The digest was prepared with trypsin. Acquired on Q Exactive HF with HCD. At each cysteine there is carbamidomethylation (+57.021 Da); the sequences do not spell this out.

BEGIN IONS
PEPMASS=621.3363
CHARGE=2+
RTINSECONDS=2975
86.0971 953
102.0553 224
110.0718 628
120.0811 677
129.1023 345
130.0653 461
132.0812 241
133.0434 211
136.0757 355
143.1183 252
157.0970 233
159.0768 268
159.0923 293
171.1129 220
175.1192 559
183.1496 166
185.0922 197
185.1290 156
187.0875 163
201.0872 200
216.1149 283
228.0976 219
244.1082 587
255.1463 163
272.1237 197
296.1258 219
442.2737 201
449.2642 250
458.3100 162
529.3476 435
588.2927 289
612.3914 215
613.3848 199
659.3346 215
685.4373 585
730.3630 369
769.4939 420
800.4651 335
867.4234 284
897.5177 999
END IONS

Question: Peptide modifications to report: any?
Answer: No.

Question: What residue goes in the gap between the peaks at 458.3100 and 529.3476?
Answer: That is a gap of 71.0376, so it matches alanine (A) (residue mass 71.0371).

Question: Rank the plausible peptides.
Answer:
- GWTPDGVAVALR, 0.99

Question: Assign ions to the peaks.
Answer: 86.0971: L/I immonium, 129.1023: int. GV-CO, 143.1183: int. VA-CO, 157.0970: int. GV, 159.0923: W immonium, 171.1129: int. VA, 175.1192: y1, 185.1290: int. AL, 216.1149: a2, 244.1082: b2, 272.1237: int. DGV, 449.2642: y9 2+, 458.3100: y4, 529.3476: y5, 685.4373: y7, 800.4651: y8, 897.5177: y9

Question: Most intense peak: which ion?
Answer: You are looking at y9 at m/z 897.5177, which corresponds to the last 9 residues (PDGVAVALR), charge 1+.

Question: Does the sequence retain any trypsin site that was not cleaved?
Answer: None were missed.

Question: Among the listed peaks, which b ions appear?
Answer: b2.

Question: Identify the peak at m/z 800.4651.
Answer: m/z 800.4651 is due to y8, that is, the last 8 residues (DGVAVALR), charge 1+.